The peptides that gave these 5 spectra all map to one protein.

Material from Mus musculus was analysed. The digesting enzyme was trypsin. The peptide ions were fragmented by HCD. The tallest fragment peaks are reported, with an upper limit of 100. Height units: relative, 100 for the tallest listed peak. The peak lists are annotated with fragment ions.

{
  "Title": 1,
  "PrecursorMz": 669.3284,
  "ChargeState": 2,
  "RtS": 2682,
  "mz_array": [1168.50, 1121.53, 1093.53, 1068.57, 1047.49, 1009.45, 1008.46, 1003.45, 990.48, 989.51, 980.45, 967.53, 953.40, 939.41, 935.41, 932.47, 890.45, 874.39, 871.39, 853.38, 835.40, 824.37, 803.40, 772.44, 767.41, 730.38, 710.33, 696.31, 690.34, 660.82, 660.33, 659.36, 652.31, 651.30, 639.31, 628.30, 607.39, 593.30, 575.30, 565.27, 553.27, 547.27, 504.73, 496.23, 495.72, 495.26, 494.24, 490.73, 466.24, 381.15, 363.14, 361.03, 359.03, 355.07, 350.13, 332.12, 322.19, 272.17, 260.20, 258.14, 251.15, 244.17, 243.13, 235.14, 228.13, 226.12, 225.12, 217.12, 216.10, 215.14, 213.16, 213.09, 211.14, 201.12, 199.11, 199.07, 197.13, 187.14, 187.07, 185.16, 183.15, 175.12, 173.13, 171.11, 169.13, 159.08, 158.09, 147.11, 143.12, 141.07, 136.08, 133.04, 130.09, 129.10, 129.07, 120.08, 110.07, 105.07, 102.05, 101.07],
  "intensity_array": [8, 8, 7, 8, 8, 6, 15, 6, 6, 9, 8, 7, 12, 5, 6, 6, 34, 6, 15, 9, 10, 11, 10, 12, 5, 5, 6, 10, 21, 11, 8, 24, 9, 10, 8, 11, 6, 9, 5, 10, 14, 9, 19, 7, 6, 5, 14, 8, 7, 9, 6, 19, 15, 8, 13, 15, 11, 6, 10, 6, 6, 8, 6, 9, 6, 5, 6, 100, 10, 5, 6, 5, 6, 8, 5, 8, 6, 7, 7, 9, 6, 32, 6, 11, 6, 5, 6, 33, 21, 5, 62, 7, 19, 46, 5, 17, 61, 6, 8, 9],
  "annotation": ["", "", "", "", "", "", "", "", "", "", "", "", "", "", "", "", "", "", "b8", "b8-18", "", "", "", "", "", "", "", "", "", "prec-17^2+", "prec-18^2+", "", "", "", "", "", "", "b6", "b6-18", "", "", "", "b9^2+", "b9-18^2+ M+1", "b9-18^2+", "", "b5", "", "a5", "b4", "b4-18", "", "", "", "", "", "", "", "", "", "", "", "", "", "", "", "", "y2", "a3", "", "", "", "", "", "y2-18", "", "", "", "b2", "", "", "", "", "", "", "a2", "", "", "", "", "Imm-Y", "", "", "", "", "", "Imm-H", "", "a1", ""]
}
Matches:
1) EGGHIVYDHLPT | 99%

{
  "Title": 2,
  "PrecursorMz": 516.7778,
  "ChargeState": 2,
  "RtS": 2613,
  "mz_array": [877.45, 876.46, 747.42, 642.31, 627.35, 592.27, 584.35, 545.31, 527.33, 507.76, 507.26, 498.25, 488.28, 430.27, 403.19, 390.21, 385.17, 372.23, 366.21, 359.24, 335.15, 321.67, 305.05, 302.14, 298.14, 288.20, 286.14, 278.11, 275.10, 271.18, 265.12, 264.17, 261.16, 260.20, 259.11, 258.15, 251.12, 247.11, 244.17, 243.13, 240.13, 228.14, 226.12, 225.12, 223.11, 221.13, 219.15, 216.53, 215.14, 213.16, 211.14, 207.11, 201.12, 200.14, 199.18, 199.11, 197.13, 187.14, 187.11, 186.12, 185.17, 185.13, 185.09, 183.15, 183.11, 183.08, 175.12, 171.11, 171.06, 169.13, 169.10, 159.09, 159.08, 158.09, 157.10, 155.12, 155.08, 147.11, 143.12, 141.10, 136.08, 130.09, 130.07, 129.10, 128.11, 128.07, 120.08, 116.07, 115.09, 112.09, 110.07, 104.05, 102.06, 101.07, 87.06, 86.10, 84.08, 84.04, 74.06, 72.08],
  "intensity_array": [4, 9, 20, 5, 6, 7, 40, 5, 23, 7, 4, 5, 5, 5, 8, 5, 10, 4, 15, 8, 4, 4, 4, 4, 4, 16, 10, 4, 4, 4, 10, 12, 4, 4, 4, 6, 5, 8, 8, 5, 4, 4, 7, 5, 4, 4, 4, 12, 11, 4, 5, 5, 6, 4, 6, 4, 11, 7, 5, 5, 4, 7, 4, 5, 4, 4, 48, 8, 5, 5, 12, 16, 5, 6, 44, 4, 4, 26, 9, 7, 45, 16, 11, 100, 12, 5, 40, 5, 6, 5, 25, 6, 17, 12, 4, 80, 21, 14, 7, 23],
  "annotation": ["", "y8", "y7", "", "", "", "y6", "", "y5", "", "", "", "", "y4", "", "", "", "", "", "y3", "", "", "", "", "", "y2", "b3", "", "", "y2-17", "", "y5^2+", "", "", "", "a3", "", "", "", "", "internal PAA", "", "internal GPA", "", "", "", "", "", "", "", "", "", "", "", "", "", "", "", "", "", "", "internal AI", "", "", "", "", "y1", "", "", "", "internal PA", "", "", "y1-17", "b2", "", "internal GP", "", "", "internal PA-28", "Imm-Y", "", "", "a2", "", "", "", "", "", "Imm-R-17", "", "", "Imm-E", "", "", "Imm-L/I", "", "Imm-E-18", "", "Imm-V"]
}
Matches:
1) GVEYGPAAIR | 99%

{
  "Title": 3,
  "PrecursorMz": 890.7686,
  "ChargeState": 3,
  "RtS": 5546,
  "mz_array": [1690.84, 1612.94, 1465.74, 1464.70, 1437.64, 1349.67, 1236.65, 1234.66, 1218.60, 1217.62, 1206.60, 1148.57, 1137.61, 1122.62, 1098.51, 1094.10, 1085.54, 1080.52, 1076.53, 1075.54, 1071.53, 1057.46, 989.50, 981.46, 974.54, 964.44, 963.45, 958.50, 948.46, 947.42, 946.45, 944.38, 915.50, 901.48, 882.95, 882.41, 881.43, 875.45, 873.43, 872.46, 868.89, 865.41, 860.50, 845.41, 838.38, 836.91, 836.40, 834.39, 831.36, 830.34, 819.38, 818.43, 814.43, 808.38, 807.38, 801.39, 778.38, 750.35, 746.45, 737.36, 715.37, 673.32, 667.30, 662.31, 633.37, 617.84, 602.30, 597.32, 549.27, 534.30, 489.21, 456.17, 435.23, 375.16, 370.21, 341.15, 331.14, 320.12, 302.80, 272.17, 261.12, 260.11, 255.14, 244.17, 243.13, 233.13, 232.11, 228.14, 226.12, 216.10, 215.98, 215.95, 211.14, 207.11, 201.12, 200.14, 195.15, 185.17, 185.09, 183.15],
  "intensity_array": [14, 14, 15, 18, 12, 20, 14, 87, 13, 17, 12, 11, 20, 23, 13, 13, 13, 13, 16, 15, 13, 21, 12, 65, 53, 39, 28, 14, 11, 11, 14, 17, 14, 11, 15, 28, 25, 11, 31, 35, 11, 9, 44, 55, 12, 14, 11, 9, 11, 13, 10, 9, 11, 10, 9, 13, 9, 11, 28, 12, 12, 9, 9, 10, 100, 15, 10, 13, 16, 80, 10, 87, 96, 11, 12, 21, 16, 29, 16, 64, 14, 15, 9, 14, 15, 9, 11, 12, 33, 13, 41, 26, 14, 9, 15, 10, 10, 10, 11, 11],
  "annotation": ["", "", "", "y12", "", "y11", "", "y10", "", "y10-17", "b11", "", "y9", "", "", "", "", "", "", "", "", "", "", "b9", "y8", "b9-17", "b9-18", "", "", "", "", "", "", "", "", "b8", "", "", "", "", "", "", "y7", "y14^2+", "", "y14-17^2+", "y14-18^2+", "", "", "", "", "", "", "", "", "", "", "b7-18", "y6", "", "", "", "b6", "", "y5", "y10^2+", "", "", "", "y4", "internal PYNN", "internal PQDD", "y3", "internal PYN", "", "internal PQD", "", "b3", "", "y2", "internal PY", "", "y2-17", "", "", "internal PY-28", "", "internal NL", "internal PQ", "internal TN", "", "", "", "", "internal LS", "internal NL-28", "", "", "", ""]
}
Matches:
1) FGDLSFTNVPQDDPYNNLVVYPR | 99%

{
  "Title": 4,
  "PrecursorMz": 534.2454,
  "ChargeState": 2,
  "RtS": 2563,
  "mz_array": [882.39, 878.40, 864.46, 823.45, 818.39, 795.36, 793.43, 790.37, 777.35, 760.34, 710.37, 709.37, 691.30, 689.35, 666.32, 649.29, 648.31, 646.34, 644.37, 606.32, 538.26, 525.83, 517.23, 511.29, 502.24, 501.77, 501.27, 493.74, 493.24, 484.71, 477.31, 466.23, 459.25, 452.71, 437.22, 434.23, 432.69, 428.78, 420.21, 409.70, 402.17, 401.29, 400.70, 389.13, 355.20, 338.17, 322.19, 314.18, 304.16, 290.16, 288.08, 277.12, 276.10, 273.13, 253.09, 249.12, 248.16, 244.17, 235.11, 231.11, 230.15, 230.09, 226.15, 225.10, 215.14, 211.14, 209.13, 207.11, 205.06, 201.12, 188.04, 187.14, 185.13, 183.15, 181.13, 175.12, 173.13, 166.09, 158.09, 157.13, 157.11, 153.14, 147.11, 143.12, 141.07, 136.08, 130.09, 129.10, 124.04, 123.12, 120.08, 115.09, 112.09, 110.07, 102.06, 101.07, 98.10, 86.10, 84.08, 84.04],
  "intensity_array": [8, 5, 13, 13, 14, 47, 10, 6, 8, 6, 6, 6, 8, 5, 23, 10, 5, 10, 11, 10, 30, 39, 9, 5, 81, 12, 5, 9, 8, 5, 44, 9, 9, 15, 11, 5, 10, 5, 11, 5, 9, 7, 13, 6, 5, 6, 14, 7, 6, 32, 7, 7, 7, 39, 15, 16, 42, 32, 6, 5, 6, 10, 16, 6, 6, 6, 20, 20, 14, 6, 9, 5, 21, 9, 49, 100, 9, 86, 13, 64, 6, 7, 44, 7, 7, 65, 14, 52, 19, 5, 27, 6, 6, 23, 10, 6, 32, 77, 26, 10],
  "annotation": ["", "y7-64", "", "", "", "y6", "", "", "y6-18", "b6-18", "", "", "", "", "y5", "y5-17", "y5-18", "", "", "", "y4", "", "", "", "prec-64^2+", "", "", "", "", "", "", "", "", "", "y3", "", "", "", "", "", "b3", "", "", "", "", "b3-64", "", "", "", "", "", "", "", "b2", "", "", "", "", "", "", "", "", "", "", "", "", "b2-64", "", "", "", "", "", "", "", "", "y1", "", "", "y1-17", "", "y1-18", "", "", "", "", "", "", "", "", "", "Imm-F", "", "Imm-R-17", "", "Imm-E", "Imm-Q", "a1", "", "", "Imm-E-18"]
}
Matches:
1) [+26.0157]-VM[+15.9949]EQTFDR | 85%

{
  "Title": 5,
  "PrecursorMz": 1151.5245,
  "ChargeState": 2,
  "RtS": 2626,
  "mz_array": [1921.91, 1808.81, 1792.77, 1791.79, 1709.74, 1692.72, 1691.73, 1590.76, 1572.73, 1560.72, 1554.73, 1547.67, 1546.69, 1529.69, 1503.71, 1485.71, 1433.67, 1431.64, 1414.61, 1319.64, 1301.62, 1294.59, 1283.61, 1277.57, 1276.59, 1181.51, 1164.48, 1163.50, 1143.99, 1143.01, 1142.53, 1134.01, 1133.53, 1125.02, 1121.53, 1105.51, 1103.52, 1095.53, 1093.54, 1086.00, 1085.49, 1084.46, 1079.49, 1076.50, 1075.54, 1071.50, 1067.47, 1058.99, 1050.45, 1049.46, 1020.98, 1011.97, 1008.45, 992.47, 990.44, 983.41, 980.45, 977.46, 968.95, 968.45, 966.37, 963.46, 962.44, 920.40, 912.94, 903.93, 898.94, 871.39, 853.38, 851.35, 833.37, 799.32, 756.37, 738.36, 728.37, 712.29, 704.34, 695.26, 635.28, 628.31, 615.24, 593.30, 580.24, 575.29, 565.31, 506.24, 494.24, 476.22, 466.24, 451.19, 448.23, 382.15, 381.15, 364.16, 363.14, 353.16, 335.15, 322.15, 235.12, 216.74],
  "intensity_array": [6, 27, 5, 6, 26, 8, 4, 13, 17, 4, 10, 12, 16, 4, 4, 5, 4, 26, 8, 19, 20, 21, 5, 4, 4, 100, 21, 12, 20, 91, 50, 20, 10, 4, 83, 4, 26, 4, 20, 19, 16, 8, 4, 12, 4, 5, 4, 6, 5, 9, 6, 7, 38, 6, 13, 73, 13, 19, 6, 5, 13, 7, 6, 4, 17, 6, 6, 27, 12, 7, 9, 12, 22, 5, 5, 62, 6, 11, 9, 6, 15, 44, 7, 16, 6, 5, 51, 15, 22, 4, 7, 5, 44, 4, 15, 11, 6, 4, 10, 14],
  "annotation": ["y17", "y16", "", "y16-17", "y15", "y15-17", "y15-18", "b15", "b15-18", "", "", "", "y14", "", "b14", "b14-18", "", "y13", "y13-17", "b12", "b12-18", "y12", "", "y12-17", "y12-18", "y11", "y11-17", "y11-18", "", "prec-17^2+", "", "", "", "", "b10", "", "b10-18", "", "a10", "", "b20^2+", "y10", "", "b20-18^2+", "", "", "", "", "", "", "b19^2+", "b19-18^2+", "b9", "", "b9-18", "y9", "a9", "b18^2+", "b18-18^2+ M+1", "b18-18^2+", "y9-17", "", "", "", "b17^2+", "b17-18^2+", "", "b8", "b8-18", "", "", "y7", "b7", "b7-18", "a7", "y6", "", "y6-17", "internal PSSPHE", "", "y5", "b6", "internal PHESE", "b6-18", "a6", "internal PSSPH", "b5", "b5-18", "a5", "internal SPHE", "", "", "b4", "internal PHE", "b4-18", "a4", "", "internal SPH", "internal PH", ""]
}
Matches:
1) EGGHIVYDHLPTPSSPHESEN | 99%

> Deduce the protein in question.
Arginase-2, mitochondrial (Arg2, O08691).

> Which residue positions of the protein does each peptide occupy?
GVEYGPAAIR (41-50), FGDLSFTNVPQDDPYNNLVVYPR (68-90), VMEQTFDR (230-237), EGGHIVYDHLPT (328-339), EGGHIVYDHLPTPSSPHESEN (328-348).

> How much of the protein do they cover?
The covered part amounts to 62 of 354 residues (18%).